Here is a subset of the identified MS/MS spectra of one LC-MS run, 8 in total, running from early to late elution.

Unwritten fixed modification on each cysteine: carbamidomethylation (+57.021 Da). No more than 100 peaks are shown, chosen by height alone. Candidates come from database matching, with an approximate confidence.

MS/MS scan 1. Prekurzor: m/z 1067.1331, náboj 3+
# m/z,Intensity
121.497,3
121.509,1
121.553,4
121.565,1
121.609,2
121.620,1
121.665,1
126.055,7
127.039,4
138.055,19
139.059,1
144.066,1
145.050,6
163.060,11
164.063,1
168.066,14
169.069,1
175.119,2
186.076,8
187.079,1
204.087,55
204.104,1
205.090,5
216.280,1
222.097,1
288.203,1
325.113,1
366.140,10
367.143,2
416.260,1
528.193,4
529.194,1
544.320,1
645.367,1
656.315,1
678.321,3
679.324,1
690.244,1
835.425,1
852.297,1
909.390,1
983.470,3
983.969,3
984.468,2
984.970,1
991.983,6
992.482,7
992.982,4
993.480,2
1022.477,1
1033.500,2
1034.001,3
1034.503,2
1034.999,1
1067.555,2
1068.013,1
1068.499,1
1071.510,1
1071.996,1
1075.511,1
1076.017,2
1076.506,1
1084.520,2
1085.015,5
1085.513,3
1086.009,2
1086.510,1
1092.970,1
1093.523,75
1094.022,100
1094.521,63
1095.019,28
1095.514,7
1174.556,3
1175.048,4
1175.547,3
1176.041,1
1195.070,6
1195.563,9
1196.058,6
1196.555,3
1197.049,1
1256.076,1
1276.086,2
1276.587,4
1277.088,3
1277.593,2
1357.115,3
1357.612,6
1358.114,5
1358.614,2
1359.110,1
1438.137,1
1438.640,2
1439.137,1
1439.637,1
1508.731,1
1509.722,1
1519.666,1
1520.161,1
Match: RGTFTDCALAN[Glycan:HexNAc2Hex5]MTQQIR [probable]
Modifications: an N-glycan of composition HexNAc2Hex5 on N11 | Formula: C127H211N29O62S2 | Explained intensity: 35% | Taxon: Mus musculus | Measured neutral mass: 3198.377 Da
Annotated peaks: 175.119: y1 | 544.320: y4 | 645.367: y5 | 678.321: b6 | 909.390: b8 | 138.055: HexNAc fragment | 144.066: HexNAc fragment | 168.066: HexNAc-2H2O | 186.076: HexNAc-H2O | 204.087: HexNAc | 366.140: HexHexNAc | 528.193: Hex2HexNAc | 991.983: Y0 2+ | 1195.070: Y2 2+ | 1276.086: Y3 2+ | 1357.115: Y4 2+ | 1438.137: Y5 2+ | 139.059: HexNAc fragment M+1 | 169.069: HexNAc-2H2O M+1 | 187.079: HexNAc-H2O M+1 | 205.090: HexNAc M+1 | 367.143: HexHexNAc M+1 | 529.194: Hex2HexNAc M+1 | 679.324: b6 M+1 | 992.482: Y0 2+ M+1 | 992.982: Y0 2+ M+2 | 993.480: Y0 2+ M+3 | 1195.563: Y2 2+ M+1 | 1196.058: Y2 2+ M+2 | 1196.555: Y2 2+ M+3 | 1276.587: Y3 2+ M+1 | 1277.088: Y3 2+ M+2 | 1277.593: Y3 2+ M+3 | 1357.612: Y4 2+ M+1 | 1358.114: Y4 2+ M+2 | 1358.614: Y4 2+ M+3 | 1438.640: Y5 2+ M+1 | 1439.137: Y5 2+ M+2 | 1439.637: Y5 2+ M+3

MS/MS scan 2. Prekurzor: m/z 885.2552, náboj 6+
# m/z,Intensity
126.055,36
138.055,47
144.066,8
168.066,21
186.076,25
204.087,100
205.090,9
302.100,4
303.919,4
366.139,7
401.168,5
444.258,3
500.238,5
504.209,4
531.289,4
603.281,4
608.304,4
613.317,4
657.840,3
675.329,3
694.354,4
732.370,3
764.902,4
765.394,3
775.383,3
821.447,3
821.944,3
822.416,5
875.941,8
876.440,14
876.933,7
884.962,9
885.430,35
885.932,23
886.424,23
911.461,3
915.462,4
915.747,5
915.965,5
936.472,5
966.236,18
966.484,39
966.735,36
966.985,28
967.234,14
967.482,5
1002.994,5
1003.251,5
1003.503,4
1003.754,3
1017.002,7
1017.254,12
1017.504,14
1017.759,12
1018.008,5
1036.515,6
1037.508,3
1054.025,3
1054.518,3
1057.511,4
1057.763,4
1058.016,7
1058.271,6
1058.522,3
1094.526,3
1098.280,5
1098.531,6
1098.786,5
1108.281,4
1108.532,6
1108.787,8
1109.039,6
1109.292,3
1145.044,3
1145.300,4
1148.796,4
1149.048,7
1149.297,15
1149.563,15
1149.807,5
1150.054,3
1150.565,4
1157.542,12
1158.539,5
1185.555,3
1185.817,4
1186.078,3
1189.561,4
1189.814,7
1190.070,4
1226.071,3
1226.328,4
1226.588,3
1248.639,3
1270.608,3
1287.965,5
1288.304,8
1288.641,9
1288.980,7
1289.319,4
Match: IRDQELEDNVHISPN[Glycan:HexNAc5Hex3Fuc1]GSIITIVGTRPSNHGAYR [probable]
Modifications: an N-glycan of composition HexNAc5Hex3Fuc1 on N15 | Formula: C220H357N55O96 | Explained intensity: 50% | Taxon: Mus musculus | Measured neutral mass: 5305.488 Da
Annotated peaks: 1057.511: y9 | 608.304: y11 2+ | 657.840: y12 2+ | 764.902: y14 2+ | 821.447: y15 2+ | 500.238: b8 2+ | 675.329: b11 2+ | 775.383: b13 2+ | 138.055: HexNAc fragment | 144.066: HexNAc fragment | 168.066: HexNAc-2H2O | 186.076: HexNAc-H2O | 204.087: HexNAc | 366.139: HexHexNAc | 732.370: Y4 6+ | 915.462: Y0 4+ | 966.236: Y1 4+ | 1017.002: Y2 4+ | 1287.965: Y1 3+ | 205.090: HexNAc M+1 | 821.944: y15 2+ M+1 | 966.484: Y1 4+ M+1 | 966.735: Y1 4+ M+2 | 966.985: Y1 4+ M+3 | 1017.254: Y2 4+ M+1 | 1017.504: Y2 4+ M+2 | 1017.759: Y2 4+ M+3 | 1288.304: Y1 3+ M+1 | 1288.641: Y1 3+ M+2 | 1288.980: Y1 3+ M+3

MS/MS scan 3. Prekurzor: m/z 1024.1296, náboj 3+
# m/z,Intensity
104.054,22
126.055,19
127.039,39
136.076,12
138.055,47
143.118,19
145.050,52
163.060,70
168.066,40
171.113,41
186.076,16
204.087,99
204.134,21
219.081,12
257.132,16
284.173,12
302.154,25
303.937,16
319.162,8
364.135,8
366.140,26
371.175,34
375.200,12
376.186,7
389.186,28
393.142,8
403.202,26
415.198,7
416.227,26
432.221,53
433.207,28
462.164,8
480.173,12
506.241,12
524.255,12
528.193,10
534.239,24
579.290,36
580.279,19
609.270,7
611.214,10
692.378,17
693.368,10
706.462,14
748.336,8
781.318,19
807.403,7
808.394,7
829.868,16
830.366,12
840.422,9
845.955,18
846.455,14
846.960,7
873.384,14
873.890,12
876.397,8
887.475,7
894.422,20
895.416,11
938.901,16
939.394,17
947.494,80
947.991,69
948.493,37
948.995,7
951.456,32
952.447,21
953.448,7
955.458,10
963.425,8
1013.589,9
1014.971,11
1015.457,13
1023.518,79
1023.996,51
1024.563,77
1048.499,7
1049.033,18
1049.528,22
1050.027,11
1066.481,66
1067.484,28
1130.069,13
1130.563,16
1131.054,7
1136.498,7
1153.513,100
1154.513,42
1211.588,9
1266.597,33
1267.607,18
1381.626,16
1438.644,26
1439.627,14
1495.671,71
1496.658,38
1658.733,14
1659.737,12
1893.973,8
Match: TIYN[Glycan:HexNAc2Hex6]WSGYPLLVHK picked at isotope +1 [probable]
Modifications: an N-glycan of composition HexNAc2Hex6 on N4 | Formula: C134H205N21O60 | Explained intensity: 26% | Taxon: Mus musculus | Measured neutral mass: 3069.367 Da (M+1 peak)
Annotated peaks: 284.173: y2 | 706.462: y6 | 1013.589: y9 | 748.336: b6-NH3 | 138.055: HexNAc fragment | 168.066: HexNAc-2H2O | 186.076: HexNAc-H2O | 204.087: HexNAc | 366.140: HexHexNAc | 528.193: Hex2HexNAc | 845.955: Y0 2+ | 947.494: Y1 2+ | 1049.033: Y2 2+ | 1130.069: Y3 2+ | 1893.973: Y1 | 136.076: imm. Y | 846.455: Y0 2+ M+1 | 846.960: Y0 2+ M+2 | 947.991: Y1 2+ M+1 | 948.493: Y1 2+ M+2 | 948.995: Y1 2+ M+3 | 1049.528: Y2 2+ M+1 | 1050.027: Y2 2+ M+2 | 1130.563: Y3 2+ M+1

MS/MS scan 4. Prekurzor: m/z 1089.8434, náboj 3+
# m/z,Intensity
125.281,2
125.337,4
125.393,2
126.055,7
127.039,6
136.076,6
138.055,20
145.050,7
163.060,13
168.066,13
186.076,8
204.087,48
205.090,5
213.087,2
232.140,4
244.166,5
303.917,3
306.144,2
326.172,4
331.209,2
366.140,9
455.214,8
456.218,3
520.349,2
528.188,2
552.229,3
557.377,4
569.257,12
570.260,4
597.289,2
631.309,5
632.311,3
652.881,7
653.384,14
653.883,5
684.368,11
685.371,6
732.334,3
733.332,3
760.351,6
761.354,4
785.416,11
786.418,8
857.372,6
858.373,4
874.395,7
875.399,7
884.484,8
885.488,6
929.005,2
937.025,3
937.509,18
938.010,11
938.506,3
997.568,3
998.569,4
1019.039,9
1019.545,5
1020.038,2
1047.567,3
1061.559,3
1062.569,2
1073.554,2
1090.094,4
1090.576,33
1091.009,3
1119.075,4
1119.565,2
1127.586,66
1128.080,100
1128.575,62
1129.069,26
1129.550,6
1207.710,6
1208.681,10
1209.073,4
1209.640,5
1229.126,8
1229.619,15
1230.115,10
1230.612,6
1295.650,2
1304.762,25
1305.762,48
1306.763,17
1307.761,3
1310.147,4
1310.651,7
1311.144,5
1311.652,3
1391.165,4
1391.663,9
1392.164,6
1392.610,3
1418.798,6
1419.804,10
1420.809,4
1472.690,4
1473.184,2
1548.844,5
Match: RLN[Glycan:HexNAc2Hex5]TTGISFGCTADLLVGR [probable]
Modifications: an N-glycan of composition HexNAc2Hex5 on N3 | Formula: C133H223N29O63S | Explained intensity: 49% | Measured neutral mass: 3266.508 Da
Annotated peaks: 232.140: y2 | 331.209: y3 | 557.377: y5 | 1295.650: y12 | 1047.567: b10 | 138.055: HexNAc fragment | 168.066: HexNAc-2H2O | 186.076: HexNAc-H2O | 204.087: HexNAc | 366.140: HexHexNAc | 528.188: Hex2HexNAc | 684.368: Y0 3+ | 1127.586: Y1 2+ | 1229.126: Y2 2+ | 1310.147: Y3 2+ | 1391.165: Y4 2+ | 205.090: HexNAc M+1 | 1128.080: Y1 2+ M+1 | 1128.575: Y1 2+ M+2 | 1129.069: Y1 2+ M+3 | 1229.619: Y2 2+ M+1 | 1230.115: Y2 2+ M+2 | 1230.612: Y2 2+ M+3 | 1310.651: Y3 2+ M+1 | 1311.144: Y3 2+ M+2 | 1311.652: Y3 2+ M+3 | 1391.663: Y4 2+ M+1 | 1392.164: Y4 2+ M+2

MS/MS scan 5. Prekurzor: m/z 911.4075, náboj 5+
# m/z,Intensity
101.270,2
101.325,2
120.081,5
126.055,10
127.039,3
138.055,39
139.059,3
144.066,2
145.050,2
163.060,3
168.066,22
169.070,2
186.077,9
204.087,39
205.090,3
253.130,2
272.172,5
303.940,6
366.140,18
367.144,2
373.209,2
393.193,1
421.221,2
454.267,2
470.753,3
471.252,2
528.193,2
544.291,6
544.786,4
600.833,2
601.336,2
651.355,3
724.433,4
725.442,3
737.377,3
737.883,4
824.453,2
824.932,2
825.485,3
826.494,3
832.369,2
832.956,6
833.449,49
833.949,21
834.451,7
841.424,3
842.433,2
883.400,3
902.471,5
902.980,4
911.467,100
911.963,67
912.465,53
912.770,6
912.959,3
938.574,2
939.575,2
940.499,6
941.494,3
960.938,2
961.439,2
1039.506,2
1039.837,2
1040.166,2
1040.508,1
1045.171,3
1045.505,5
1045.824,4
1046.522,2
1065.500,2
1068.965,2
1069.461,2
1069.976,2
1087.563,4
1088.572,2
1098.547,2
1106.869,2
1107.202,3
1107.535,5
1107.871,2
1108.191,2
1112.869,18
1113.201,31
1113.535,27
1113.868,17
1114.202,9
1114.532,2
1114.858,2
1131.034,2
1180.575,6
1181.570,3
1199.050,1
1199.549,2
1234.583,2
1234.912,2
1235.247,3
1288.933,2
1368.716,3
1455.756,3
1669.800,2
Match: RHAELSFVFLTDGVTGN[Glycan:HexNAc3Hex5]DSLEESVHSMR [probable]
Modifications: an N-glycan of composition HexNAc3Hex5 on N17 | Formula: C188H298N42O86S | Explained intensity: 41% | Taxon: Mus musculus | Measured neutral mass: 4552.001 Da
Annotated peaks: 393.193: y3 | 841.424: b7 | 421.221: b7 2+ | 940.499: b8 | 470.753: b8 2+ | 1087.563: b9 | 544.291: b9 2+ | 600.833: b10 2+ | 651.355: b11 2+ | 737.377: b13 2+ | 1455.756: b13-H2O | 138.055: HexNAc fragment | 144.066: HexNAc fragment | 168.066: HexNAc-2H2O | 186.077: HexNAc-H2O | 204.087: HexNAc | 366.140: HexHexNAc | 528.193: Hex2HexNAc | 1045.171: Y0 3+ | 1112.869: Y1 3+ | 1180.575: Y2 3+ | 1234.583: Y3 3+ | 120.081: imm. F | 139.059: HexNAc fragment M+1 | 169.070: HexNAc-2H2O M+1 | 205.090: HexNAc M+1 | 367.144: HexHexNAc M+1 | 471.252: b8 2+ M+1 | 601.336: b10 2+ M+1 | 737.883: b13 2+ M+1 | 842.433: b7 M+1 | 941.494: b8 M+1 | 1045.505: Y0 3+ M+1 | 1088.572: b9 M+1 | 1113.201: Y1 3+ M+1 | 1113.535: Y1 3+ M+2 | 1113.868: Y1 3+ M+3 | 1234.912: Y3 3+ M+1 | 1235.247: Y3 3+ M+2

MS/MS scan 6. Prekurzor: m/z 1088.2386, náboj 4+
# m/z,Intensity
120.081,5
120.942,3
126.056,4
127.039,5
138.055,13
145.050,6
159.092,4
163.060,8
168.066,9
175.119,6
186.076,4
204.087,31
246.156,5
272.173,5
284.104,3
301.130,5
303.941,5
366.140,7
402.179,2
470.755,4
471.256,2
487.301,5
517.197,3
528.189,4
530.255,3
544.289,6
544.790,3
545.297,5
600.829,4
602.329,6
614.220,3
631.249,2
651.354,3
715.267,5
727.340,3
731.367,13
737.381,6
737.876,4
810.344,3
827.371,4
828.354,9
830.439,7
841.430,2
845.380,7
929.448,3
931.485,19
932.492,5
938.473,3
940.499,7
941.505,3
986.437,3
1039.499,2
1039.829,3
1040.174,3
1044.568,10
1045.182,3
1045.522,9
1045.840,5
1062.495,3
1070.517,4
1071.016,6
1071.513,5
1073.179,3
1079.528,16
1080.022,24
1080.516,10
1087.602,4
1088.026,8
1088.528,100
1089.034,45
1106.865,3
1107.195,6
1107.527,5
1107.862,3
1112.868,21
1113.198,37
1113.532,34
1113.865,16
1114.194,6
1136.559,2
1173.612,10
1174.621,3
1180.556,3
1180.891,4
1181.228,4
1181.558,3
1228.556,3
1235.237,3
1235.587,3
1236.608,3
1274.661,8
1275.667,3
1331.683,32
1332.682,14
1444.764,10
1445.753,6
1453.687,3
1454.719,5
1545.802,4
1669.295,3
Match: RHAELSFVFLTDGVTGN[Glycan:HexNAc2Hex5]DSLEESVHSMR [probable]
Modifications: an N-glycan of composition HexNAc2Hex5 on N17 | Formula: C180H285N41O81S | Explained intensity: 32% | Taxon: Mus musculus | Measured neutral mass: 4348.925 Da
Annotated peaks: 175.119: y1 | 530.255: y4 | 841.430: b7 | 940.499: b8 | 470.755: b8 2+ | 544.289: b9 2+ | 600.829: b10 2+ | 651.354: b11 2+ | 737.381: b13 2+ | 827.371: y7-H2O | 1136.559: b21-NH3 2+ | 138.055: HexNAc fragment | 168.066: HexNAc-2H2O | 186.076: HexNAc-H2O | 204.087: HexNAc | 366.140: HexHexNAc | 528.189: Hex2HexNAc | 1045.182: Y0 3+ | 1112.868: Y1 3+ | 1180.556: Y2 3+ | 120.081: imm. F | 471.256: b8 2+ M+1 | 544.790: b9 2+ M+1 | 941.505: b8 M+1 | 1045.522: Y0 3+ M+1 | 1113.198: Y1 3+ M+1 | 1113.532: Y1 3+ M+2 | 1113.865: Y1 3+ M+3 | 1180.891: Y2 3+ M+1 | 1181.228: Y2 3+ M+2 | 1181.558: Y2 3+ M+3

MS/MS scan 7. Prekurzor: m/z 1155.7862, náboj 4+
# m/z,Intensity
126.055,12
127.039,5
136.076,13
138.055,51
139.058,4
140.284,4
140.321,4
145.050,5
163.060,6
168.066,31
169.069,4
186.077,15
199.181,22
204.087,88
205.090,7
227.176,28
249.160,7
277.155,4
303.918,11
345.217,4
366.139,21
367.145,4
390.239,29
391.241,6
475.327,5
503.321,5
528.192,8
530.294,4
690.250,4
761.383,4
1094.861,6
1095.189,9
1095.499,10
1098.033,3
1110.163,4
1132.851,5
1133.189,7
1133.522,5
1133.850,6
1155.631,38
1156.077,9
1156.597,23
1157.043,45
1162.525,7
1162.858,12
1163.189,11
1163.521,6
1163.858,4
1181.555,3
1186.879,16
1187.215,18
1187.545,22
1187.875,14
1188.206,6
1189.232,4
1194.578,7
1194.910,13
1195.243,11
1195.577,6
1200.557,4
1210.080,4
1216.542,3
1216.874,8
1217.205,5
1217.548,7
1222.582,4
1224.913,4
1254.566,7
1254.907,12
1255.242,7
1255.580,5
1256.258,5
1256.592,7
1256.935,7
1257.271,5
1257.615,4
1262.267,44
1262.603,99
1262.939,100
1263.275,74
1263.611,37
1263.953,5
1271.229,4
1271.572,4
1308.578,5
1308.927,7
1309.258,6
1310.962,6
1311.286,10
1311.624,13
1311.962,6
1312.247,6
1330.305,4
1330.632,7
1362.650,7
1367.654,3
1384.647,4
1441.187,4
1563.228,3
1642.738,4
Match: LLYISAEDFSIDHSPN[Glycan:HexNAc2Hex3Fuc1]STAGPSCSLLQEAFRR [probable]
Modifications: an N-glycan of composition HexNAc2Hex3Fuc1 on N16 | Formula: C196H307N45O81S | Explained intensity: 57% | Taxon: Mus musculus | Measured neutral mass: 4619.116 Da
Annotated peaks: 227.176: b2 | 390.239: b3 | 503.321: b4 | 199.181: a2 | 475.327: a4 | 138.055: HexNAc fragment | 168.066: HexNAc-2H2O | 186.077: HexNAc-H2O | 204.087: HexNAc | 366.139: HexHexNAc | 528.192: Hex2HexNAc | 1194.578: Y0 3+ | 1262.267: Y1 3+ | 1310.962: Y1+Fuc 3+ | 249.160: int LY-CO | 277.155: int LY | 136.076: imm. Y | 139.058: HexNAc fragment M+1 | 169.069: HexNAc-2H2O M+1 | 205.090: HexNAc M+1 | 367.145: HexHexNAc M+1 | 391.241: b3 M+1 | 1194.910: Y0 3+ M+1 | 1195.243: Y0 3+ M+2 | 1195.577: Y0 3+ M+3 | 1262.603: Y1 3+ M+1 | 1262.939: Y1 3+ M+2 | 1263.275: Y1 3+ M+3 | 1311.286: Y1+Fuc 3+ M+1 | 1311.624: Y1+Fuc 3+ M+2 | 1311.962: Y1+Fuc 3+ M+3

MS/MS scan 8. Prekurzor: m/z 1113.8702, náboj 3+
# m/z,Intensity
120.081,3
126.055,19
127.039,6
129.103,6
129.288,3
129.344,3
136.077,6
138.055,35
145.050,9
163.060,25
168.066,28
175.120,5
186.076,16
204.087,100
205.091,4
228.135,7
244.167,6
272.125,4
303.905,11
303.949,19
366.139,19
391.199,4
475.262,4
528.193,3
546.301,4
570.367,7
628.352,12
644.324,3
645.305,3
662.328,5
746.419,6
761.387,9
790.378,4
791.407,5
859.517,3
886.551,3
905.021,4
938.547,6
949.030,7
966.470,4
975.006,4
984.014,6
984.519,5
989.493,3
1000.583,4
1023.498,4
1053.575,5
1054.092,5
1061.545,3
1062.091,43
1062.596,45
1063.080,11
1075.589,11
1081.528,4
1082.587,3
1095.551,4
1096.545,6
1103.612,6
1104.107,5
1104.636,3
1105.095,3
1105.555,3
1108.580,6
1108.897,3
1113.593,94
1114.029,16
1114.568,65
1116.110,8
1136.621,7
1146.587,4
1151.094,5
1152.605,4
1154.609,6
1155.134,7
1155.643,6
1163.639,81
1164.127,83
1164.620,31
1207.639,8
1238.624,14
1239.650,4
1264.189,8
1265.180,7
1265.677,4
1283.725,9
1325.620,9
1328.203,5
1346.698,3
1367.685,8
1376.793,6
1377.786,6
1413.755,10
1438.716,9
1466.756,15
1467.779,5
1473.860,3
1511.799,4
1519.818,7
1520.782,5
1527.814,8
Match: N[Glycan:HexNAc2Hex5]LSFATIYDVLSTKPVLNK [probable]
Modifications: an N-glycan of composition HexNAc2Hex5 on N1 | Formula: C144H235N25O64 | Explained intensity: 35% | Taxon: Mus musculus | Measured neutral mass: 3338.589 Da
Annotated peaks: 570.367: y5 | 886.551: y8 | 1376.793: y12 | 905.021: y16 2+ | 228.135: b2 | 129.103: y1-H2O | 138.055: HexNAc fragment | 168.066: HexNAc-2H2O | 186.076: HexNAc-H2O | 204.087: HexNAc | 366.139: HexHexNAc | 528.193: Hex2HexNAc | 1062.091: Y0 2+ | 1163.639: Y1 2+ | 120.081: imm. F | 136.077: imm. Y | 205.091: HexNAc M+1 | 1062.596: Y0 2+ M+1 | 1377.786: y12 M+1

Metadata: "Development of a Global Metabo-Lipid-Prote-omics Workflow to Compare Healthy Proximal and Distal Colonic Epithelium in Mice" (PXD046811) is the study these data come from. Sample origin: Mus musculus. Conditions of this sample: genotype: wild type; health: healthy. enzyme=trypsin. Data were collected with HCD fragmentation on Q Exactive HF-X.